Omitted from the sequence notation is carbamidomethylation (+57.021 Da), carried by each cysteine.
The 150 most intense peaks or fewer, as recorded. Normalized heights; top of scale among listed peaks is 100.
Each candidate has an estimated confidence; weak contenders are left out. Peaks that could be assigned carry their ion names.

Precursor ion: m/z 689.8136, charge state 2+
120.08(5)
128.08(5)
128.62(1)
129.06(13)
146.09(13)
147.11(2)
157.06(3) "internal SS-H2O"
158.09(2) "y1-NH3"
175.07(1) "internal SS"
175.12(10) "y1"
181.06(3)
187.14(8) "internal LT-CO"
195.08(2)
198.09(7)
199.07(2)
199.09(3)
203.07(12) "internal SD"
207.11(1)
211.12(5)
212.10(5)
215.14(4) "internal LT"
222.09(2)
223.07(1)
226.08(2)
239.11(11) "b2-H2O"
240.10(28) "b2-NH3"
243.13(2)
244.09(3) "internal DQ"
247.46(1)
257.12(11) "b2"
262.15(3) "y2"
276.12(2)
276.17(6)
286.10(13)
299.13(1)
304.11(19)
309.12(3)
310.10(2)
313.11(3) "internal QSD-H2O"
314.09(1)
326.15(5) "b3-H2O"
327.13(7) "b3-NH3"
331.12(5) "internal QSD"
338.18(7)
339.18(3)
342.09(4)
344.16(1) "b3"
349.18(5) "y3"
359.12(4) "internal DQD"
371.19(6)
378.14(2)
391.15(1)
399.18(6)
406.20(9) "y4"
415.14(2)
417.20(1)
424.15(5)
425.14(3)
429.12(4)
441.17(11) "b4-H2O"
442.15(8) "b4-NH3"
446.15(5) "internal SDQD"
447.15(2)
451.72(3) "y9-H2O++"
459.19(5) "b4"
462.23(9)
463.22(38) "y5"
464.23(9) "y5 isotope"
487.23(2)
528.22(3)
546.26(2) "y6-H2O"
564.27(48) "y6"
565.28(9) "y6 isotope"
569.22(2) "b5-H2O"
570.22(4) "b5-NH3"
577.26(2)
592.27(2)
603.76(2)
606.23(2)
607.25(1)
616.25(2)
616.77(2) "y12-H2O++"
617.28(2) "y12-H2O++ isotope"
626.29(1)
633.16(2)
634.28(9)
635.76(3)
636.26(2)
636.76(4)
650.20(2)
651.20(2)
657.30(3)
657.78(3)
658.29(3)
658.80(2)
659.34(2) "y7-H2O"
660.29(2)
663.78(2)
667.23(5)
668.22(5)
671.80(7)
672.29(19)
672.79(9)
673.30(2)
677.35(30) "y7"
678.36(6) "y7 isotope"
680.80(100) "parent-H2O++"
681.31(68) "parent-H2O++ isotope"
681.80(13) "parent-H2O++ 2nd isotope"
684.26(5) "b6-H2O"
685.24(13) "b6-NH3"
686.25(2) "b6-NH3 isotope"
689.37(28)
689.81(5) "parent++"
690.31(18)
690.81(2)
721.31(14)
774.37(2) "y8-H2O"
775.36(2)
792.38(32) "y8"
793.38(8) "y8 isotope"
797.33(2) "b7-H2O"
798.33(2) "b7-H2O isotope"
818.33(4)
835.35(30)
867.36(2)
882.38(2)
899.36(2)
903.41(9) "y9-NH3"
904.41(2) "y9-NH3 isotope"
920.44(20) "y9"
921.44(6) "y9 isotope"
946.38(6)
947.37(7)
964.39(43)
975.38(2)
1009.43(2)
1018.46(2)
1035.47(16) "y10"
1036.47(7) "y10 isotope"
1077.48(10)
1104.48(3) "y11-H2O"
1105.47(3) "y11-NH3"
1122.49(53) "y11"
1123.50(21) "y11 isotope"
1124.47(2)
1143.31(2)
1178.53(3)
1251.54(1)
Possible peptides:
  QQSDQDLTGGSSR [0.99]
Precursor mass error: +0.4 ppm
Backbone bonds with an ion: 11 of 12
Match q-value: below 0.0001
Order not fixed by the main ion series: none

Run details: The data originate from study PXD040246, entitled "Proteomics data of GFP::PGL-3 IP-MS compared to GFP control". Source organism: Caenorhabditis elegans. Embryo extracts incubated with GFP-Trap beads, washed, boiled in SDS buffer, SDS-PAGE and in-gel digestion; nanoLC (C18, 73-min gradient) on Orbitrap Exploris 480 with FAIMS Pro (CV -45/-65), DDA, label-free quantification. Protein cleavage by trypsin. Mass spectrometer Orbitrap Exploris 480, fragmentation HCD.